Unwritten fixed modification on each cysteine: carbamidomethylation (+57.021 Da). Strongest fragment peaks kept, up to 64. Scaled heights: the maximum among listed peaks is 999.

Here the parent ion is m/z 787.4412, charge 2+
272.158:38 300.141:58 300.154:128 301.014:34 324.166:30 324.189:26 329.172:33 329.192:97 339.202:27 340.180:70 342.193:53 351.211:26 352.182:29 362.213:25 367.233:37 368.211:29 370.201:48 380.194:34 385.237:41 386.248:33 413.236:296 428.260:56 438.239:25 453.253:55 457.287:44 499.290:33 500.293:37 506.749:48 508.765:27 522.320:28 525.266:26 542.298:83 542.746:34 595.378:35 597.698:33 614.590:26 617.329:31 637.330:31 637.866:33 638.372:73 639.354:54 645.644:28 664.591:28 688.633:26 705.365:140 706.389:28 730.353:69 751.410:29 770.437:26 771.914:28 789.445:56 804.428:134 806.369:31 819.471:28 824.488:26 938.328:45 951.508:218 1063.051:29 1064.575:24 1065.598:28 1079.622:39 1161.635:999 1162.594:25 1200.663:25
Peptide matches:
1. AVELPIFVYNVPGR (prob. 0.99)
Mods: none
Chemical formula: C75H116N18O19
Theoretical neutral mass: 1572.8664 Da
Precursor error: +0.9 ppm
Explained intensity: 56%
Cleavages seen: 9 of 13
Taxon: Caulobacter vibrioides
Cleavage: one end was not made by the enzyme
Order not fixed by the main ion series: A1-E3, P12-R14
Interpreted peaks:
272.16,a3
300.15,b3
329.19,y3
413.24,b4
428.26,y4
525.27,y5-NH3
542.30,y5
637.87,y11++
705.37,y6
770.44,b7
804.43,y7
951.51,y8
1064.58,y9
1161.64,y10

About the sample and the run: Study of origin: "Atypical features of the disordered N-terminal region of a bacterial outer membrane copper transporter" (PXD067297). Source species: Caulobacter vibrioides NA1000. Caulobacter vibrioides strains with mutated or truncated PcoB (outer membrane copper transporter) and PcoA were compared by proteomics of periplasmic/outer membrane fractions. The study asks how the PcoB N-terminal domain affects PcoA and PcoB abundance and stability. The proteins had been digested by trypsin. What were the spectra measured on? timsTOF Pro.